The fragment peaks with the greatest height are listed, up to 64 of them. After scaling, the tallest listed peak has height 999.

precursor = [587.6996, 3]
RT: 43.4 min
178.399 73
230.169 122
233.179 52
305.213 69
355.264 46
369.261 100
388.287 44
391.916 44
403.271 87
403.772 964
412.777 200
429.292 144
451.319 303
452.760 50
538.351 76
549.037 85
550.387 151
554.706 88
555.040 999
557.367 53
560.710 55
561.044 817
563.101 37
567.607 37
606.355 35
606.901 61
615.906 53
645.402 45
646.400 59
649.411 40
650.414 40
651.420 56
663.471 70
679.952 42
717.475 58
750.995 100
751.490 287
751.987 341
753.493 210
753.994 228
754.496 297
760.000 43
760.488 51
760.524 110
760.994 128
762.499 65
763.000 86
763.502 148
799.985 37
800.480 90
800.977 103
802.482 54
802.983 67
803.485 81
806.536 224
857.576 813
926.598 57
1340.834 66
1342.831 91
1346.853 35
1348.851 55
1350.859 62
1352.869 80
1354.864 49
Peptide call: [+304.2071]-K[+304.2071]S[+79.9663]PPLVK[+304.2071] (99%)
Molecular formula: C60[13C]21H141N12[15N]6O21P | Calculated monoisotopic mass: 1760.0783 Da | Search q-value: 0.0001 | Organism: Homo sapiens | Observed mass: 1760.077 Da | Order not fixed by the main ion series: none
Fragment annotation:
- precursor-H3PO4+++, 555.040
- b2-H3PO4++, 403.772
- y5+, 857.576
- y1+, 451.319
- b2-H3PO4+, 806.536
- y2+, 550.387
- y5++, 429.292
- y4+, 760.524
- b1++, 369.261
- y3+, 663.471
- cleaved tag, 305.213
- b6-H3PO4++, 606.901
- y6-H3PO4+, 926.598
- b5-H3PO4++, 557.367
- b2++, 452.760
- b5++, 606.355

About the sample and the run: The sample is from Homo sapiens. The sample: extract: phosphopeptide enrichment (Fe-NTA). Proteins were subjected to digestion with trypsin. The instrument was Orbitrap Fusion Lumos, and the fragmentation method was HCD.